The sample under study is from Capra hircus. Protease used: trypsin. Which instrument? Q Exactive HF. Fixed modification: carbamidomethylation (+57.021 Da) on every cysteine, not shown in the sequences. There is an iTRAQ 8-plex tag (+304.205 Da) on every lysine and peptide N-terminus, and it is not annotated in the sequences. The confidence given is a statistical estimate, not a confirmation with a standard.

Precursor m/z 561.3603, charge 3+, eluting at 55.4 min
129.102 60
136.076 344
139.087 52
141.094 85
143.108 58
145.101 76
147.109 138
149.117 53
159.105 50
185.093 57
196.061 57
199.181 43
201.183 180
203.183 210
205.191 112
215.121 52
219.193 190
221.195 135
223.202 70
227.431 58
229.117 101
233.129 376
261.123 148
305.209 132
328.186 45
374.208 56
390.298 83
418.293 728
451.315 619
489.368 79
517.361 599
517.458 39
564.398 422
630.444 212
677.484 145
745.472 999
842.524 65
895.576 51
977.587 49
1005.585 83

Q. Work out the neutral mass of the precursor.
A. Take the m/z, subtract 1.00728, multiply what remains by 3, and you get 1681.059 Da.

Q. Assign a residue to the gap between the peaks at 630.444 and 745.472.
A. Gap: 115.028 | Match: aspartate (D) | Residue mass: 115.027

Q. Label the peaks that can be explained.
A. 451.315 -> y1, 564.398 -> y2, 677.484 -> y3, 418.293 -> b1, 517.361 -> b2, 630.444 -> b3, 745.472 -> b4, 842.524 -> b5, 1005.585 -> b6, 390.298 -> a1, 489.368 -> a2, 977.587 -> a6, 229.117 -> LD internal, 233.129 -> PY-CO internal, 261.123 -> PY internal, 328.186 -> VLD internal, 136.076 -> Imm-Y, 305.209 -> whole tag

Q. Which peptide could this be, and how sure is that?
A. {"LVLDPYLLK": "firm, 99%"}

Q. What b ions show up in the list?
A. b1, b2, b3, b4, b5 and b6.

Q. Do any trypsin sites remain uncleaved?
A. There are none.